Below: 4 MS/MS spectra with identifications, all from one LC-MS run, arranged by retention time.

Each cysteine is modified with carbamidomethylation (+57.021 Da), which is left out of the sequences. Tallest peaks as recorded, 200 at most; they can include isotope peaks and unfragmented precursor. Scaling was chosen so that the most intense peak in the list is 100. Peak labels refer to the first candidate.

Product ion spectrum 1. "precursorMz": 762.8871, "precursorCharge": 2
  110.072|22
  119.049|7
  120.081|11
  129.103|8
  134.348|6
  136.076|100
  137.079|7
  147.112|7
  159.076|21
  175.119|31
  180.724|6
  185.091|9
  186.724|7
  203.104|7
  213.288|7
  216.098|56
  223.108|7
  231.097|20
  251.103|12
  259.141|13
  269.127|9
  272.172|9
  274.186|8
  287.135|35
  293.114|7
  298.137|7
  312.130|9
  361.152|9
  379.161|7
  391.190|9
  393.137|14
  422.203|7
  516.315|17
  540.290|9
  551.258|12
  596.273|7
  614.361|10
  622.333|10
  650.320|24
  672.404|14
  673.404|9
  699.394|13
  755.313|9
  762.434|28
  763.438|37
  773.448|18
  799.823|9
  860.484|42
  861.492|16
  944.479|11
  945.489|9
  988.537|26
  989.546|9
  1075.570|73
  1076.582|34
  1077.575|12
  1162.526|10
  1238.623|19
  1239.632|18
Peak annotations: immonium Y at 136.076 | immonium Y isotope at 137.079 | b2 at 159.076 | y1 at 175.119 | b3 at 216.098 | internal YS-CO at 223.108 | internal YS at 251.103 | a4 at 259.141 | b4-H2O at 269.127 | y2 at 274.186 | b4 at 287.135 | internal YSQ-H2O at 361.152 | internal YSQ at 379.161 | y4 at 516.315 | y6 at 672.404 | y6 isotope at 673.404 | y7 at 773.448 | y8 at 860.484 | y8 isotope at 861.492 | y9 at 988.537 | y9 isotope at 989.546 | y10 at 1075.570 | y10 isotope at 1076.582
Proposed peptides:
  SAGAYSQSTGVEIVR [0.99]

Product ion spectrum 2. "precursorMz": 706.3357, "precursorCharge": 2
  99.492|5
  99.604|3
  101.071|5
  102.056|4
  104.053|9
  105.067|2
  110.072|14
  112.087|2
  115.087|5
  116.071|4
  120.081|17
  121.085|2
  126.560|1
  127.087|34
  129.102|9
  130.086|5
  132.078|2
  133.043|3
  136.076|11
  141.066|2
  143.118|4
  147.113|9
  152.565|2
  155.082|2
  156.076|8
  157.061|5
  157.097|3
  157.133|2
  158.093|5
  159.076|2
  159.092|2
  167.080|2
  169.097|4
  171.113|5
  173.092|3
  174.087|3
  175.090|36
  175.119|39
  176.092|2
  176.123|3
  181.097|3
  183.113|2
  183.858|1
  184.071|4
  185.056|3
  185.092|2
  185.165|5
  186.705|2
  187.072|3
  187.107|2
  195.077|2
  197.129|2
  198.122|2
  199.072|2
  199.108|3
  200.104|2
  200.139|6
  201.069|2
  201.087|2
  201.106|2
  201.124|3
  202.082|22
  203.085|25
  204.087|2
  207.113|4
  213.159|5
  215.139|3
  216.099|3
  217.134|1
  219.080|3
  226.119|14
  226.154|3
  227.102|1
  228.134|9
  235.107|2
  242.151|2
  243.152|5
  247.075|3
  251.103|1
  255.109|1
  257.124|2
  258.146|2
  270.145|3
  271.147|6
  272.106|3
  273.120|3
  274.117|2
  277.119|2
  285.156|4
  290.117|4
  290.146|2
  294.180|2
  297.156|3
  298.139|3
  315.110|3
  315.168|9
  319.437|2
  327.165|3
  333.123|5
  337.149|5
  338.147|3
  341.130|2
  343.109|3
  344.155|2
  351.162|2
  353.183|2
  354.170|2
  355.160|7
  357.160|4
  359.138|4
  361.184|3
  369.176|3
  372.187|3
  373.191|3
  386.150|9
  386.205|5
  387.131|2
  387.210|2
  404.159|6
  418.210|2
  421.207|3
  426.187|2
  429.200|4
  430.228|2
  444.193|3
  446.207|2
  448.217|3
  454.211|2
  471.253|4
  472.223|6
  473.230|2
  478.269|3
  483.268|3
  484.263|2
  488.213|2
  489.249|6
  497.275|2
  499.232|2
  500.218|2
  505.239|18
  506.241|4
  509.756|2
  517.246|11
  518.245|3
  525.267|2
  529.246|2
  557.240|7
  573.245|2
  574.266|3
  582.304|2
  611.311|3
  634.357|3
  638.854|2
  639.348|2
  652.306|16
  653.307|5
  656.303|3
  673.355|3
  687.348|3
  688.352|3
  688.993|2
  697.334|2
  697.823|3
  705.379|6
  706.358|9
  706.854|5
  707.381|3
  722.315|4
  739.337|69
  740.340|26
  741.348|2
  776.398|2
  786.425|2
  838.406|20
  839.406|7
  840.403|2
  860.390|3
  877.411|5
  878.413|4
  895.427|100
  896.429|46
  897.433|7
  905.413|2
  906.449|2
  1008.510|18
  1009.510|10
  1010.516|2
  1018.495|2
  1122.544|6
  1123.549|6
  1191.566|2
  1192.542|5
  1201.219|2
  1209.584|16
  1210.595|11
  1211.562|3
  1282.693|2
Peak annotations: immonium M at 104.053 | immonium R-NH3 at 112.087 | immonium F at 120.081 | immonium F isotope at 121.085 | internal GV-CO at 129.102 | internal SA-H2O at 141.066 | internal LG-CO at 143.118 | internal GV at 157.097 | y1-NH3 at 158.093 | internal SA at 159.076 | internal VS-H2O at 169.097 | internal LG at 171.113 | internal SN-CO at 174.087 | a2 at 175.090 | y1 at 175.119 | a2 isotope at 176.092 | y1 isotope at 176.123 | internal SN-H2O at 184.071 | internal AD at 187.072 | internal VS at 187.107 | internal NL-CO at 200.139 | internal MS-H2O at 201.069 | internal SN at 202.082 | b2 at 203.085 | b2 isotope at 204.087 | internal SF-CO at 207.113 | internal GSA at 216.099 | internal MS at 219.080 | internal NL at 228.134 | internal SF at 235.107 | b3-H2O at 272.106 | y2-NH3 at 273.120 | internal NLG at 285.156 | b3 at 290.117 | y2 at 290.146 | internal SNL-H2O at 297.156 | internal MSN-H2O at 315.110 | internal SNL at 315.168 | internal MSN at 333.123 | y3-NH3 at 344.155 | y3 at 361.184 | internal SNLG at 372.187 | b4-H2O at 386.150 | b4-NH3 at 387.131 | b4 at 404.159 | internal MSNL at 446.207 | y4 at 448.217 | y5-NH3 at 488.213 | a5 at 489.249 | b5-H2O at 499.232 | b5-NH3 at 500.218 | y5 at 505.239 | y5 isotope at 506.241 | b5 at 517.246 | b5 isotope at 518.245 | b6-NH3 at 557.240 | b6 at 574.266 | y6 at 652.306 | y6 isotope at 653.307 | b7-NH3 at 656.303 | precursor-H2O^2+ at 697.334 | precursor-NH3^2+ at 697.823 | y7-NH3 at 722.315 | y7 at 739.337 | y7 isotope at 740.340 | y7 2nd isotope at 741.348 | y8 at 838.406 | y8 isotope at 839.406 | y8 2nd isotope at 840.403 | y9-H2O at 877.411 | y9-H2O isotope at 878.413 | y9 at 895.427 | y9 isotope at 896.429 | y9 2nd isotope at 897.433 | y10 at 1008.510 | y10 isotope at 1009.510 | y10 2nd isotope at 1010.516 | y12-H2O at 1191.566 | y12 at 1209.584 | y12 isotope at 1210.595
Proposed peptides:
  AMSNLGVSFGSADR [0.99]

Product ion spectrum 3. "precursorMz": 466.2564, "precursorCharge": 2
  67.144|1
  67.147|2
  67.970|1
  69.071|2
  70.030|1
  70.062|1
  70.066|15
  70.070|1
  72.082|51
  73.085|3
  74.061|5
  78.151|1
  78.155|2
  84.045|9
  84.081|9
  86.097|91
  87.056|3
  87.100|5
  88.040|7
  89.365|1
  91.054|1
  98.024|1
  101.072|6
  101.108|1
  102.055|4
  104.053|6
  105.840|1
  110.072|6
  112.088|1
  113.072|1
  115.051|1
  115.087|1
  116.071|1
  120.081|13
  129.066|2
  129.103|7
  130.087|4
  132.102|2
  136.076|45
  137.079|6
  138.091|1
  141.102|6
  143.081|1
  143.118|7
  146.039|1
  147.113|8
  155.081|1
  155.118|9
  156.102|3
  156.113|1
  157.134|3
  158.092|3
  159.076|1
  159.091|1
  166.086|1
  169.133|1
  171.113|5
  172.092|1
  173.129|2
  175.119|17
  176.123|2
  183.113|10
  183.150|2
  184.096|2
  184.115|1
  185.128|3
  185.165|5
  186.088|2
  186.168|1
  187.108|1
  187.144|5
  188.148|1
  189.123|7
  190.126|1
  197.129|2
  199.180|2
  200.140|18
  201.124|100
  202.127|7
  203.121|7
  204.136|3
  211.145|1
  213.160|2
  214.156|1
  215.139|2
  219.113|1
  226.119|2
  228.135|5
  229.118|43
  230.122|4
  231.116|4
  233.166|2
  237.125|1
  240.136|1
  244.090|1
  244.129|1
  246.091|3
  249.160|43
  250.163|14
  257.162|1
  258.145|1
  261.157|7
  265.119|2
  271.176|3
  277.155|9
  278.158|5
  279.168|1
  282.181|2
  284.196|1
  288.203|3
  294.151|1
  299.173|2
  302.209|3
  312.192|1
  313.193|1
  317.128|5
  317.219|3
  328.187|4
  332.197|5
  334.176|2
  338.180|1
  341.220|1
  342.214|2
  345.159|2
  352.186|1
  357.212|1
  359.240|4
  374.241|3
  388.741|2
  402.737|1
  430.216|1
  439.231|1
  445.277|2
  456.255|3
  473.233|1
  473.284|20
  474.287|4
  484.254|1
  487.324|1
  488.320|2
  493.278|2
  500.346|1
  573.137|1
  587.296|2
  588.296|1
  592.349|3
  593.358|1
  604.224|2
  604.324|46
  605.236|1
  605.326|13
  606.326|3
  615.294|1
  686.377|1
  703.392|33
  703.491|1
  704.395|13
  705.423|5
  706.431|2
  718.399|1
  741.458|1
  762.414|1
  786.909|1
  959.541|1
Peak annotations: immonium V at 72.082 | immonium V isotope at 73.085 | immonium L/I at 86.097 | immonium N at 87.056 | immonium L/I isotope at 87.100 | a1 at 88.040 | immonium M at 104.053 | immonium R-NH3 at 112.088 | internal AL-CO at 157.134 | y1-NH3 at 158.092 | y1 at 175.119 | y1 isotope at 176.123 | internal AL at 185.128 | internal LV-CO at 185.165 | internal NA at 186.088 | internal LV-CO isotope at 186.168 | a2 at 201.124 | a2 isotope at 202.127 | internal VM-CO at 203.121 | internal LV at 213.160 | b2 at 229.118 | b2 isotope at 230.122 | internal VM at 231.116 | internal MN at 246.091 | y2-NH3 at 271.176 | y2 at 288.203 | y5-NH3^2+ at 294.151 | internal NAL at 299.173 | internal MNA at 317.128 | b3 at 328.187 | y3-NH3 at 342.214 | internal VMN at 345.159 | y3 at 359.240 | y4-NH3 at 456.255 | y4 at 473.284 | y4 isotope at 474.287 | y5-NH3 at 587.296 | y5-NH3 isotope at 588.296 | y5 at 604.324 | y5 isotope at 605.326 | y5 2nd isotope at 606.326 | y6 at 703.392 | y6 isotope at 704.395
Proposed peptides:
  DLVMNALR [0.99]

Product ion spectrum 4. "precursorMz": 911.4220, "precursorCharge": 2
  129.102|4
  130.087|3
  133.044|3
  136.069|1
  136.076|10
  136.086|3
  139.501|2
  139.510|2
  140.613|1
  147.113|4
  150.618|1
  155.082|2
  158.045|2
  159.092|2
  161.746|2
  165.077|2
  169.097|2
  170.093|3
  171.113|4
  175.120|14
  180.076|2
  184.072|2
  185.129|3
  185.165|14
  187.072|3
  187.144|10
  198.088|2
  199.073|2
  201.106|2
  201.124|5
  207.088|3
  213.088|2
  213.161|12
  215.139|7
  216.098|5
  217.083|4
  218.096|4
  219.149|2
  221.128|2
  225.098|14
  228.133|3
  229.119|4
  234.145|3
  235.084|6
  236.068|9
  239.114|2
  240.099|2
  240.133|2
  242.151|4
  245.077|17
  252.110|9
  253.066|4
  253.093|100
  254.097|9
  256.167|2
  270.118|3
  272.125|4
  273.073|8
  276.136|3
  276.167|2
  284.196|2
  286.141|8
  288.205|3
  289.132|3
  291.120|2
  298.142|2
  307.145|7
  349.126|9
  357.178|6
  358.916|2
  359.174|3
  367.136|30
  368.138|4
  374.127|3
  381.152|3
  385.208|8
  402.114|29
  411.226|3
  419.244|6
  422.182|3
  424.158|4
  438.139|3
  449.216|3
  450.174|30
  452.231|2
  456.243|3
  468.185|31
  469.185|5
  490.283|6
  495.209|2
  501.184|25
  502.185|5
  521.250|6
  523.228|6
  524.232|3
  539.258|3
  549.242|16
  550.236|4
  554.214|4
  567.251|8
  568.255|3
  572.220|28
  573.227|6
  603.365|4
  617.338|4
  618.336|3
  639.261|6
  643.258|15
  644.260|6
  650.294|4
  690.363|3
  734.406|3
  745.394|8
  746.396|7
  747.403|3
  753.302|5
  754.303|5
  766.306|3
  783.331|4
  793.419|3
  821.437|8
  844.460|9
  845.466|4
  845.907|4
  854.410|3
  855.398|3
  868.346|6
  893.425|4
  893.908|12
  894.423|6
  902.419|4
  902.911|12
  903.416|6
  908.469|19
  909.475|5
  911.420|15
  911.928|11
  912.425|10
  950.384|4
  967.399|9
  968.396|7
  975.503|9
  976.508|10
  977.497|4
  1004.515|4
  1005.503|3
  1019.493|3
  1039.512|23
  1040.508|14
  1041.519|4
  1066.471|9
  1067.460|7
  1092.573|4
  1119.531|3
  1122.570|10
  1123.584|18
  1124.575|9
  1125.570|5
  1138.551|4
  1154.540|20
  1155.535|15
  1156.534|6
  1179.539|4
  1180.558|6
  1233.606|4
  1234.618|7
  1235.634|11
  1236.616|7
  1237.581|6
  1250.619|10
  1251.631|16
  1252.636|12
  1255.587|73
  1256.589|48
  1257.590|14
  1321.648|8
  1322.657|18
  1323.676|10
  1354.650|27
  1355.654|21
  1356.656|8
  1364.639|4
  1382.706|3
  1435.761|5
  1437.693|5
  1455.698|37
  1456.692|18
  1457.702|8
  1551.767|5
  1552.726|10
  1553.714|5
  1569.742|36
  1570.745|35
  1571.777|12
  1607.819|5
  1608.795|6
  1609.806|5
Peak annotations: y1 at 175.120 | internal IA at 185.129 | internal NT-H2O at 198.088 | internal TD-H2O at 199.073 | internal TV at 201.124 | internal NT at 216.098 | internal TD at 217.083 | a2 at 225.098 | b2-H2O at 235.084 | internal HN at 252.110 | b2 at 253.093 | b2 isotope at 254.097 | y2-NH3 at 289.132 | b3-H2O at 349.126 | b3 at 367.136 | b3 isotope at 368.138 | y3 at 419.244 | b4-H2O at 450.174 | b4 at 468.185 | b4 isotope at 469.185 | y4 at 490.283 | a5 at 539.258 | b5-H2O at 549.242 | b5 at 567.251 | b5 isotope at 568.255 | y5 at 603.365 | b6-H2O at 650.294 | y6 at 734.406 | b7-NH3 at 766.306 | b7 at 783.331 | y7 at 821.437 | precursor-H2O^2+ at 902.419 | precursor-NH3^2+ at 902.911 | precursor-NH3^2+ isotope at 903.416 | y8 at 908.469 | y8 isotope at 909.475 | precursor^2+ at 911.420 | precursor^2+ isotope at 911.928 | precursor^2+ 2nd isotope at 912.425 | y9 at 1039.512 | y9 isotope at 1040.508 | y9 2nd isotope at 1041.519 | y10 at 1154.540 | y10 isotope at 1155.535 | y10 2nd isotope at 1156.534 | y11-H2O at 1237.581 | y11 at 1255.587 | y11 isotope at 1256.589 | y11 2nd isotope at 1257.590 | y12 at 1354.650 | y12 isotope at 1355.654 | y12 2nd isotope at 1356.656 | y13-H2O at 1437.693 | y13 at 1455.698 | y13 isotope at 1456.692 | y13 2nd isotope at 1457.702 | y14-NH3 at 1552.726 | y14 at 1569.742 | y14 isotope at 1570.745
Proposed peptides:
  DHNTVTDMSSMIALMR [0.99]
Probably mixed in: IVGDLAQFMVQNNLTR, 2+, precursor 909.98. Ions: b2 at 213.161 | y2 at 276.167 | b4 at 385.208 | y5 at 617.338 | y6 at 745.394 | b8 at 844.460 | b9 at 975.503 | y9 at 1122.570

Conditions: Protease: trypsin. Fragmentation = HCD.